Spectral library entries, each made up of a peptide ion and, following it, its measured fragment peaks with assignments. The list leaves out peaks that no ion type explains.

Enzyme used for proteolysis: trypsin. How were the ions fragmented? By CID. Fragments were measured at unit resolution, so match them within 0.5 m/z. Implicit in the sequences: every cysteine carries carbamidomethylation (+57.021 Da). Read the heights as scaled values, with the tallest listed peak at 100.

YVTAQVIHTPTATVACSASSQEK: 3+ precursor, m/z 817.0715
491.27	11	y(4)
578.22	13	y(5)
579.13	6	y(5) isotope
631.36	6	y(6)-H2O
683.52	39	b(13)-H2O^2
692.62	13	b(13)^2
719.01	7	y(14)^2
733.03	100	b(14)-H2O^2
736.30	12	y(7)
737.23	8	y(7) isotope
741.94	6	b(14)^2
768.56	17	b(15)-H2O^2
769.30	10	y(15)^2
777.58	35	b(15)^2
857.61	8	b(16)^2
896.33	20	y(8)
897.35	9	y(8) isotope
901.06	9	b(17)^2
927.53	14	b(18)-H2O^2
936.63	16	b(18)^2
949.36	8	y(9)-H2O
967.39	61	y(9)
968.45	21	y(9) isotope
980.23	21	b(19)^2
1023.78	9	b(20)^2
1087.78	11	b(21)^2
1152.27	26	b(22)^2
How sure: very high